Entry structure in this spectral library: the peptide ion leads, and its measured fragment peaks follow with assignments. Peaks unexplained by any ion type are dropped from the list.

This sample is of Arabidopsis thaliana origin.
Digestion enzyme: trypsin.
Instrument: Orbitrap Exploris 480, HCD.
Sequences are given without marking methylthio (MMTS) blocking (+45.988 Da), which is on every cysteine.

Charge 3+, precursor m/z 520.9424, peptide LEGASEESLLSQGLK
Peak: 129.103 / 19 [y1-H2O]
Peak: 130.087 / 11 [y1-NH3]
Peak: 147.113 / 32 [y1]
Peak: 215.140 / 28 [a2]
Peak: 216.099 / 12 [int GAS]
Peak: 243.135 / 26 [b2]
Peak: 260.199 / 6 [y2]
Peak: 273.120 / 12 [int SQG]
Peak: 300.156 / 13 [b3]
Peak: 317.219 / 21 [y3]
Peak: 345.143 / 6 [int EGAS]
Peak: 346.126 / 6 [int SEE]
Peak: 386.205 / 10 [int LSQG]
Peak: 428.252 / 7 [y4-NH3]
Peak: 440.214 / 10 [b5-H2O]
Peak: 445.279 / 10 [y4]
Peak: 532.311 / 84 [y5]
Peak: 569.258 / 6 [b6-H2O]
Peak: 587.270 / 5 [b6]
Peak: 627.384 / 5 [y6-H2O]
Peak: 645.395 / 100 [y6]
Peak: 716.318 / 5 [b7]
Peak: 758.481 / 20 [y7]
Peak: 785.332 / 17 [b8-H2O]
Peak: 803.349 / 7 [b8]
Peak: 845.512 / 25 [y8]
Peak: 956.544 / 5 [y9-H2O]
Peak: 974.561 / 6 [y9]
Probability: 0.99

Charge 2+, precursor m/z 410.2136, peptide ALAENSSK
Peak: 129.103 / 28 [y1-H2O]
Peak: 130.087 / 6 [y1-NH3]
Peak: 147.113 / 10 [y1]
Peak: 157.134 / 100 [a2]
Peak: 173.093 / 9 [int AE-CO]
Peak: 183.077 / 4 [int AE-H2O]
Peak: 185.129 / 37 [b2]
Peak: 201.088 / 4 [int AE]
Peak: 202.083 / 4 [int NS]
Peak: 234.146 / 13 [y2]
Peak: 321.178 / 6 [y3]
Peak: 435.222 / 19 [y4]
Peak: 564.265 / 16 [y5]
Peak: 617.290 / 6 [y6-H2O]
Peak: 635.301 / 93 [y6]
Peak: 748.389 / 7 [y7]
Probability: 0.99

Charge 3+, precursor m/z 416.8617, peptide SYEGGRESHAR
Peak: 136.076 / 22 [Y immonium]
Peak: 158.093 / 2 [y1-NH3]
Peak: 175.119 / 15 [y1]
Peak: 223.108 / 83 [a2]
Peak: 229.131 / 2 [y2-NH3]
Peak: 246.157 / 2 [y2]
Peak: 251.103 / 8 [b2]
Peak: 265.119 / 2 [int YE-CO]
Peak: 293.113 / 1 [int YE]
Peak: 369.687 / 1 [y6-NH3 2+]
Peak: 383.216 / 2 [y3]
Peak: 398.199 / 2 [y7-NH3 2+]
Peak: 400.195 / 1 [int EGGR]
Peak: 406.711 / 2 [y7 2+]
Peak: 426.216 / 1 [y8-H2O 2+]
Peak: 426.708 / 4 [y8-NH3 2+]
Peak: 435.221 / 45 [y8 2+]
Peak: 470.249 / 3 [y4]
Peak: 490.737 / 18 [y9-H2O 2+]
Peak: 499.743 / 100 [y9 2+]
Peak: 572.766 / 2 [y10-NH3 2+]
Peak: 581.276 / 13 [y10 2+]
Peak: 599.291 / 3 [y5]
Probability: 0.99

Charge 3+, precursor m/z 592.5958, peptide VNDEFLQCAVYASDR
Peak: 120.081 / 53 [F immonium]
Peak: 136.076 / 58 [Y immonium]
Peak: 143.118 / 55 [int AV-CO]
Peak: 171.114 / 16 [int AV]
Peak: 175.119 / 30 [y1]
Peak: 214.119 / 5 [b2]
Peak: 216.099 / 6 [y4-NH3 2+]
Peak: 217.083 / 5 [int DE-CO]
Peak: 221.042 / 6 [int CA]
Peak: 230.078 / 5 [int ND]
Peak: 245.078 / 6 [int DE]
Peak: 359.123 / 6 [int NDE]
Peak: 377.180 / 15 [y3]
Peak: 389.222 / 6 [int FLQ]
Peak: 392.147 / 8 [int DEF]
Peak: 448.216 / 38 [y4]
Peak: 506.189 / 8 [int NDEF]
Peak: 605.259 / 14 [b5]
Peak: 611.280 / 100 [y5]
Peak: 710.349 / 44 [y6]
Peak: 718.348 / 11 [b6]
Peak: 781.386 / 13 [y7]
Peak: 846.400 / 7 [b7]
Peak: 930.385 / 17 [y8]
Probability: 0.99

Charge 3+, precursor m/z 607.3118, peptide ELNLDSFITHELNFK
Peak: 120.081 / 58 [F immonium]
Peak: 129.103 / 18 [y1-H2O]
Peak: 130.086 / 15 [y1-NH3]
Peak: 147.113 / 35 [y1]
Peak: 200.140 / 44 [int LN-CO]
Peak: 207.114 / 17 [int SF-CO]
Peak: 215.140 / 100 [a2]
Peak: 225.124 / 32 [b2-H2O]
Peak: 228.135 / 33 [int LN]
Peak: 235.109 / 15 [int SF]
Peak: 243.135 / 17 [b2]
Peak: 332.125 / 18 [int DSF-H2O]
Peak: 339.167 / 62 [b3-H2O]
Peak: 350.135 / 11 [int DSF]
Peak: 357.179 / 12 [b3]
Peak: 394.210 / 11 [y6 2+]
Peak: 408.223 / 10 [y3]
Peak: 444.733 / 21 [y7 2+]
Peak: 481.240 / 14 [int ITHE]
Peak: 501.277 / 11 [y8 2+]
Peak: 521.309 / 9 [y4]
Peak: 618.326 / 32 [y10 2+]
Peak: 650.352 / 23 [y5]
Peak: 675.839 / 31 [y11 2+]
Peak: 732.382 / 17 [y12 2+]
Peak: 787.411 / 32 [y6]
Peak: 789.404 / 11 [y13 2+]
Peak: 888.460 / 89 [y7]
Peak: 1001.550 / 26 [y8]
Peak: 1235.649 / 14 [y10]
Peak: 1350.676 / 9 [y11]
Probability: 0.99